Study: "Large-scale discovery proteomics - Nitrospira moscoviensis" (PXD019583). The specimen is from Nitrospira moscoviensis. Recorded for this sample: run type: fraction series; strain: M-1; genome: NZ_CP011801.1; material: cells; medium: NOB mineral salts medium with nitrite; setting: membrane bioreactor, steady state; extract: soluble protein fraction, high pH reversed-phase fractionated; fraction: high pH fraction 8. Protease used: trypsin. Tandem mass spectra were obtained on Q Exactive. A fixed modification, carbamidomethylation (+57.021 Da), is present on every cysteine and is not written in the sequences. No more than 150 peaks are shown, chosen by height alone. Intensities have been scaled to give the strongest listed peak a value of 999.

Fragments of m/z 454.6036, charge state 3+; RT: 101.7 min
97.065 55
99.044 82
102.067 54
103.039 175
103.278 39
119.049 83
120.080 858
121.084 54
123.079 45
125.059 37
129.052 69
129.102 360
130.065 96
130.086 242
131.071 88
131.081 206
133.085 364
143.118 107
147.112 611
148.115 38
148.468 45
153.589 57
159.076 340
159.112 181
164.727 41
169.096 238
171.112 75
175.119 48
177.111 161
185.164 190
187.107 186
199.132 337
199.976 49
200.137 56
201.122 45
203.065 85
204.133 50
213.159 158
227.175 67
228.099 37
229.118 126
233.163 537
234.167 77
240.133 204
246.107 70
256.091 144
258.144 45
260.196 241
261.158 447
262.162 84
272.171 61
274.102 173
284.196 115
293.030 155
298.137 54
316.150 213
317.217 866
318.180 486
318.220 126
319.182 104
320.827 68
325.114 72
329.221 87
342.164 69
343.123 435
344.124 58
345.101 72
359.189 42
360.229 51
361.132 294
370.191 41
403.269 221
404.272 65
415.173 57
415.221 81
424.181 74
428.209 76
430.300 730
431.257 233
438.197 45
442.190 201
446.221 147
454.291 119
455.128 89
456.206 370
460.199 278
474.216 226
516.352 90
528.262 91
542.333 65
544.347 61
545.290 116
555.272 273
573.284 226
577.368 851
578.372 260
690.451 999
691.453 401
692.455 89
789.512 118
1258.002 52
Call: VSASDLVLFLGLK (confidence 0.99)
Elemental formula: C64H108N14O18 | Theoretical neutral mass: 1360.7966 Da | Mass error: -5.6 ppm | Matched intensity: 71% | Cleavages seen: 10 of 12 | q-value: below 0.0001 | Neutral mass: 1360.789 Da
Peak annotations:
120.080 immonium F
121.084 immonium F iso1
129.102 y1-18
130.086 y1-17
131.081 internal-SA-28
143.118 internal-LG-28
147.112 y1
148.115 y1 iso1
159.076 internal-SA
159.112 y3^2+
169.096 b2-18
171.112 internal-LG
185.164 internal-LV-28
187.107 b2
201.122 internal-DL-28
203.065 internal-SD
213.159 internal-LV
228.099 internal-SAS-18
229.118 internal-DL
233.163 internal-LF-28
234.167 internal-LF-28 iso1
240.133 b3-18
246.107 internal-SAS
256.091 internal-ASD-18
258.144 b3
260.196 y2
261.158 internal-LF
262.162 internal-LF iso1
274.102 internal-ASD
284.196 internal-LGL
298.137 internal-SDL-18
316.150 internal-SDL
317.217 y3
318.180 internal-FLG
318.220 y3 iso1
319.182 internal-FLG iso1
360.229 internal-VLF
361.132 internal-SASD
430.300 y4
442.190 b5-18
460.199 b5
545.290 a6
555.272 b6-18
573.284 b6
577.368 y5
578.372 y5 iso1
690.451 y6
691.453 y6 iso1
692.455 y6 iso2
789.512 y7